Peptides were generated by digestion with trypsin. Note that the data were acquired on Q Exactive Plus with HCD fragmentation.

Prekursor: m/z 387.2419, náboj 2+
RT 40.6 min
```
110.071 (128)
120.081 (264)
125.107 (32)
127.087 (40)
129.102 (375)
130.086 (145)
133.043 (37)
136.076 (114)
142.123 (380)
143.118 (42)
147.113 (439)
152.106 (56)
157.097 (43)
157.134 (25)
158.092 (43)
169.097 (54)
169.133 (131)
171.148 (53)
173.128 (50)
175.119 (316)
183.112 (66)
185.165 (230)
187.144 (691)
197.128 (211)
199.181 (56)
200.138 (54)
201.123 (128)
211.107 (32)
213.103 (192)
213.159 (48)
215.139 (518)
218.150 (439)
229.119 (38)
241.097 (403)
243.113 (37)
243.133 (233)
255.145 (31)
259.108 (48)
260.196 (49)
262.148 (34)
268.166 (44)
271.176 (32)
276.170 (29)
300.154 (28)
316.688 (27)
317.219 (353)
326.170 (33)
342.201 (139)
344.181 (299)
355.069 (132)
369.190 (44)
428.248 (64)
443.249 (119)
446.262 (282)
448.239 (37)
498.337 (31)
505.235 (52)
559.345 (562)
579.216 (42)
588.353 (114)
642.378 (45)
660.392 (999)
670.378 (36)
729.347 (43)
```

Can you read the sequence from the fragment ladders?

The precursor appears at m/z 387.2419 with charge 2+; its neutral mass is 772.469 Da.

y fragments, read from the C-terminus, starting with one water and one proton (19.018):
y1 147.113: +128.095 = K
y2 218.150: +71.037 = A
y3 317.219: +99.069 = V
y4 446.262: +129.043 = E
y5 559.345: +113.083 = L/I
y6 660.392: +101.047 = T
MH+ minus the last y ion: 113.08 = L/I

Result: ITLEVAK, 772.469 Da (calculated). Caveat: nothing in these steps tells L from I.

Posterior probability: 99%
Marked peaks:
* 129.102 = y1-18
* 130.086 = y1-17
* 147.113 = y1
* 187.144 = a2
* 197.128 = b2-18
* 200.138 = y2-18
* 201.123 = y2-17
* 211.107 = internal EV-18
* 215.139 = b2
* 218.150 = y2
* 229.119 = internal EV
* 243.133 = internal LE
* 300.154 = internal EVA
* 317.219 = y3
* 326.170 = internal TLE-18
* 342.201 = internal LEV
* 344.181 = internal TLE
* 428.248 = y4-18
* 443.249 = internal TLEV
* 446.262 = y4
* 559.345 = y5
* 642.378 = y6-18
* 660.392 = y6